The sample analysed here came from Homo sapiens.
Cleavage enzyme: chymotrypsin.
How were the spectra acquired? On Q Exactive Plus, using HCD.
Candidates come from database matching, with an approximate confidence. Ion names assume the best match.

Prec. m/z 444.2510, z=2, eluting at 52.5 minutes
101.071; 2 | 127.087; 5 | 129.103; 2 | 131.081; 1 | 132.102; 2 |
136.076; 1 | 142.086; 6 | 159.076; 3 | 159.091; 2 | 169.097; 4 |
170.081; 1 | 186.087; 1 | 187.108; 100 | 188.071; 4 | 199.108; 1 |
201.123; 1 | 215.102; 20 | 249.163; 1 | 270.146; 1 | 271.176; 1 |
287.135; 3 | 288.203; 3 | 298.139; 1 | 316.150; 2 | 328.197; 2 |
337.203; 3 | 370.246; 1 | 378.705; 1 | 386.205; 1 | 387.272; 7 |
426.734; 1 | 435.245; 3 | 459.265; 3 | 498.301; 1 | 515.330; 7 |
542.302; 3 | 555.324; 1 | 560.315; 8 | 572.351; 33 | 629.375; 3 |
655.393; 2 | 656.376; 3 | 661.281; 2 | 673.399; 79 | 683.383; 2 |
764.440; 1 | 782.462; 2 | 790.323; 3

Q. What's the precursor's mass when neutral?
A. By the relation M = (m/z − 1.00728) × 2, M is 886.487 Da.

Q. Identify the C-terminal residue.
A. L/I = leucine or isoleucine.

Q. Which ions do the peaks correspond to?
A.
| m/z | ion |
|---|---|
| 132.102 | y1 +L |
| 288.203 | y2 +R |
| 387.272 | y3 +V |
| 515.330 | y4 +Q |
| 572.351 | y5 +G |
| 673.399 | y6 +T |
| 337.203 | y6++ |
| 215.102 | b2 +DV |
| 316.150 | b3 +T |
| 378.705 | b7++ |
| 271.176 | y2-NH3 |
| 370.246 | y3-NH3 |
| 498.301 | y4-NH3 |
| 555.324 | y5-NH3 |
| 655.393 | y6-H2O |
| 656.376 | y6-NH3 |
| 328.197 | y6-H2O++ |
| 298.139 | b3-H2O |
| 187.108 | a2 |
| 435.245 | precursor-H2O++ |
| 131.081 | int(TG-CO) |
| 159.076 | int(TG) |
| 186.087 | int(GQ) |
| 201.123 | int(VT) |
| 287.135 | int(TGQ) |
| 386.205 | int(VTGQ) |
| 101.071 | immonium Q |

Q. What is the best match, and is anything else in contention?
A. DVTGQVRL
ID confidence: high

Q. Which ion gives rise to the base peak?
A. What appears at m/z 187.108 is a2, namely the first 2 residues (DV), charge 1+, minus CO.